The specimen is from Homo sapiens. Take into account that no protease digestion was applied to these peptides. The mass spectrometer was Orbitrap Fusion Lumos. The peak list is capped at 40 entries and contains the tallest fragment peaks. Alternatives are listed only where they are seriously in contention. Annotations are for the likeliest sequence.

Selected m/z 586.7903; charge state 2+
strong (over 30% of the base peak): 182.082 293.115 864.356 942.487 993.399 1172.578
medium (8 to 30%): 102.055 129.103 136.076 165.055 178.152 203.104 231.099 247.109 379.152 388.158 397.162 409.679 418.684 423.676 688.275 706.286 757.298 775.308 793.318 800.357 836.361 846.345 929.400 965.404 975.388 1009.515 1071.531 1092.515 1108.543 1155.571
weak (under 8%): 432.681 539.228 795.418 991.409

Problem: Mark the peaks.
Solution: 182.08 = y1 | 539.23 = y4 | 795.42 = y6 | 942.49 = y7 | 1071.53 = y8 | 231.10 = b2 | 203.10 = a2 | 1172.58 = precursor | 102.06 = immonium E | 136.08 = immonium Y

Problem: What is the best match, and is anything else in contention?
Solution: TEFKKHYGY
Match confidence: near certain
Probable second peptide in the scan: ETDRGM[+15.9949]SAEY/2 at m/z 587.74, with 706.29 = b6 | 793.32 = b7 | 864.36 = b8 | 993.40 = b9